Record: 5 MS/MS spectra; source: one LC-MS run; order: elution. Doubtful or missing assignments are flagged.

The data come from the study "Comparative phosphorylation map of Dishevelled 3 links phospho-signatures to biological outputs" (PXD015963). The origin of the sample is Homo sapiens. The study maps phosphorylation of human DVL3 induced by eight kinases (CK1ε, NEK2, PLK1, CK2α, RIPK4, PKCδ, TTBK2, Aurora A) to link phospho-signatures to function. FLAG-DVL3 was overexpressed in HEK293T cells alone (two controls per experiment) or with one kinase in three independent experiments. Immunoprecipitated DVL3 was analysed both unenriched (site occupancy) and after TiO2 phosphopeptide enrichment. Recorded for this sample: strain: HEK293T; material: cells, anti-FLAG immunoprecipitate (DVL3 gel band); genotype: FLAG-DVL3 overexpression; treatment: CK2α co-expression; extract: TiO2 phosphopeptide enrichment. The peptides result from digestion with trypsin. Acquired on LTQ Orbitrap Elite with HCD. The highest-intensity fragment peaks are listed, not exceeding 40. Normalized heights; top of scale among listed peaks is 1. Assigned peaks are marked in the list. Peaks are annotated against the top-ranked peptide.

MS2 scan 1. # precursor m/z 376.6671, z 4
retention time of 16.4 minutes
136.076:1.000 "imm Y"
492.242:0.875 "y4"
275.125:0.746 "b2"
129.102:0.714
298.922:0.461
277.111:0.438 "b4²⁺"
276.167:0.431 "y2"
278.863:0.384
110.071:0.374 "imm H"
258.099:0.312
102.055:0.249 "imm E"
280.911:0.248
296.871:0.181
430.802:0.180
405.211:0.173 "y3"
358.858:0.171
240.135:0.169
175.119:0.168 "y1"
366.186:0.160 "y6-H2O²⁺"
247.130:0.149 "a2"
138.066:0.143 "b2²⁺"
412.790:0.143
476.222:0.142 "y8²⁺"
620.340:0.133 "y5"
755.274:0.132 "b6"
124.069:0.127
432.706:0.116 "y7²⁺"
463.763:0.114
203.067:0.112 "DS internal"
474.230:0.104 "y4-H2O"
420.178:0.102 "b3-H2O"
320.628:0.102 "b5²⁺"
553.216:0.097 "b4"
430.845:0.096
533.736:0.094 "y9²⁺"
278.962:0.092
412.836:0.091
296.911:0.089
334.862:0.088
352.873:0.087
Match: HHYDSDEKSETR
Estimated probability: 0.99
Formula: C61H90N20O25
Calculated monoisotopic mass: 1502.6386 Da

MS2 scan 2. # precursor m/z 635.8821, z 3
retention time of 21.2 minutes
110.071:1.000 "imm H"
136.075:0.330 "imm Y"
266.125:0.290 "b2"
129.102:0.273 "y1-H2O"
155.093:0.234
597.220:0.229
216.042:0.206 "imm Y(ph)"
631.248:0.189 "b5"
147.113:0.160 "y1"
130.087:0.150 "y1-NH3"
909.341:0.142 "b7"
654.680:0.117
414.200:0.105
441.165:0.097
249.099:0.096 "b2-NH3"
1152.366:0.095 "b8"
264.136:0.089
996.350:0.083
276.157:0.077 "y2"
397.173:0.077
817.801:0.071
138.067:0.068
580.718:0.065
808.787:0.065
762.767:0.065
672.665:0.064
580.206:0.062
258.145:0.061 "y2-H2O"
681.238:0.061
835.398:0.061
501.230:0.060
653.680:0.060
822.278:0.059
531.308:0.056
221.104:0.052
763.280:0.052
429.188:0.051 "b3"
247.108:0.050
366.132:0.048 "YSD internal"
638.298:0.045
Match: HQYSDYDY(ph)HS(ph)SSEK
Estimated probability: 0.45
Close rivals: HQYSDYDY(ph)HSS(ph)SEK (0.25); HQYSDYDY(ph)HSSS(ph)EK (0.15)

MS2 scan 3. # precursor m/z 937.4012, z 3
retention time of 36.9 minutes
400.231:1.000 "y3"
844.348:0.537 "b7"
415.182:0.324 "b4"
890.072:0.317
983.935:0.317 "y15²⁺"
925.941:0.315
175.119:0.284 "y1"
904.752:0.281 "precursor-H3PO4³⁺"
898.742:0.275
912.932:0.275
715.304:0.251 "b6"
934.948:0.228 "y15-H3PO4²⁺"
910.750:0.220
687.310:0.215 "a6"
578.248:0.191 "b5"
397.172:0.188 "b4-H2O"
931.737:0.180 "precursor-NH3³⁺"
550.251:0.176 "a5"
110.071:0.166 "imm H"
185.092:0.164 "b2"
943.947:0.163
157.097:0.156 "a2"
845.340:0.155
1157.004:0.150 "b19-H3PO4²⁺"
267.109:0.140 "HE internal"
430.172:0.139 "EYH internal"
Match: SPTEYHEPVYANPFY(ph)RPTT(ph)PQR
Estimated probability: 0.35
Close rivals: SPTEYHEPVY(ph)ANPFYRPTT(ph)PQR (0.30); SPTEYHEPVYANPFYRPT(ph)T(ph)PQR (0.15)

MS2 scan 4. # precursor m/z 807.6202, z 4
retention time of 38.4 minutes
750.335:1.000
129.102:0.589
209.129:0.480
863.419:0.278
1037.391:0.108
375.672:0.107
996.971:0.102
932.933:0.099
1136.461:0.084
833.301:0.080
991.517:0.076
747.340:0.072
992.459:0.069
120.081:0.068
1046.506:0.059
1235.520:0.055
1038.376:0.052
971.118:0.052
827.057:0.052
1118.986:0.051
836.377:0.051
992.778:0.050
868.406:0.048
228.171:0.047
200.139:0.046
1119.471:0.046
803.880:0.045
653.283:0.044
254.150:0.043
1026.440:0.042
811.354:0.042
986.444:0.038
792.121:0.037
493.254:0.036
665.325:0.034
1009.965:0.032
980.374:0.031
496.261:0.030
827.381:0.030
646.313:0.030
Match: no reliable match

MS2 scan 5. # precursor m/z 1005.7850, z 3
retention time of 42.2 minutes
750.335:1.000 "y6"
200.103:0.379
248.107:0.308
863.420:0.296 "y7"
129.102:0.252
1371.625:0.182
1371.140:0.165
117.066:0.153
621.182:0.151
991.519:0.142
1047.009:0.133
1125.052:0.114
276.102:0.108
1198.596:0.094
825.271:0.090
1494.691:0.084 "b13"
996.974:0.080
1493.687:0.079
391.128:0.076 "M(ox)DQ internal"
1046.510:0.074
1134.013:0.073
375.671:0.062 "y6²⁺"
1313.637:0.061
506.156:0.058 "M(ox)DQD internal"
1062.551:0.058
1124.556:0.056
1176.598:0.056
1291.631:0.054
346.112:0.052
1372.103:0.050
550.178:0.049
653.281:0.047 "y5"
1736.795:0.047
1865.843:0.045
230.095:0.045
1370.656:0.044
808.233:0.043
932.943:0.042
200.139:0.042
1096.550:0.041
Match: SM(ox)DQDFGVVKEEISDDNARLPC(cam)FNGR
Estimated probability: 0.60